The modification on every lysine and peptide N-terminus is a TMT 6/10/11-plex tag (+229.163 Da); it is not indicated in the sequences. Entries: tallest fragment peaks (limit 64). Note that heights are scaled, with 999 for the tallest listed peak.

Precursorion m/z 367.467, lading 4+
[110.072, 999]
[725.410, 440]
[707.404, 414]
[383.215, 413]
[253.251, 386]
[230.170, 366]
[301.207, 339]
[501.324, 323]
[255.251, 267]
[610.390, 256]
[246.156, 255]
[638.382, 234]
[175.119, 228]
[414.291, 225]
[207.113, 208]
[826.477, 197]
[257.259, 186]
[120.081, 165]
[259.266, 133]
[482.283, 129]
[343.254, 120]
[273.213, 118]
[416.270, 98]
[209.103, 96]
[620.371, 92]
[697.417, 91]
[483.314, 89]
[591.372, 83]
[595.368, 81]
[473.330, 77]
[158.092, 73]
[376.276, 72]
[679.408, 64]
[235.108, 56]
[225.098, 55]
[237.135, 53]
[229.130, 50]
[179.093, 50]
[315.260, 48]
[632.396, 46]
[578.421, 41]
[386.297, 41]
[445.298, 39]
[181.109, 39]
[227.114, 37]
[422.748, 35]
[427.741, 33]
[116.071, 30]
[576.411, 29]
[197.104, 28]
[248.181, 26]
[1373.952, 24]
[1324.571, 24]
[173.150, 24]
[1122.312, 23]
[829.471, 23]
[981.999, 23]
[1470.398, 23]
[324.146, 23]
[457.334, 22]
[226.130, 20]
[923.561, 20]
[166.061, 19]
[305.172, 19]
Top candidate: ALSHSFIVHAR
Confidence: confident, 99%
Monoisotopic mass: 1465.8357 Da; Share of listed intensity explained: 73%; Bond coverage: 10 of 10; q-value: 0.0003; Neutral mass: 1465.839 Da
Peaks accounted for: H immonium = 110.072, b_5 = 725.410, b_5-H2O = 707.404, y_3 = 383.215, tag ion = 230.170, b_1 = 301.207, b_3 = 501.324, a_4 = 610.390, y_2 = 246.156, b_4 = 638.382, y_1 = 175.119, b_2 = 414.291, internal SF-CO = 207.113, F immonium = 120.081, y_4 = 482.283, a_1 = 273.213, internal HA = 209.103, b_4-H2O = 620.371, a_5 = 697.417, b_3-H2O = 483.314, y_5 = 595.368, a_3 = 473.330, y_1-NH3 = 158.092, internal SF = 235.108, internal SH = 225.098, internal VH = 237.135, y_2-NH3 = 229.130, a_2 = 386.297, internal HA-CO = 181.109, b_6-H2O^2 = 427.741, internal SH-CO = 197.104, y_7 = 829.471

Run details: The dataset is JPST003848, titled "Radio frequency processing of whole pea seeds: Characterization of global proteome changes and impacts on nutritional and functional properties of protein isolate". Species: Lathyrus oleraceus subsp. oleraceus. Experimental condition: material: seed protein isolate. Proteins were proteolysed with trypsin. Instrument | Q Exactive.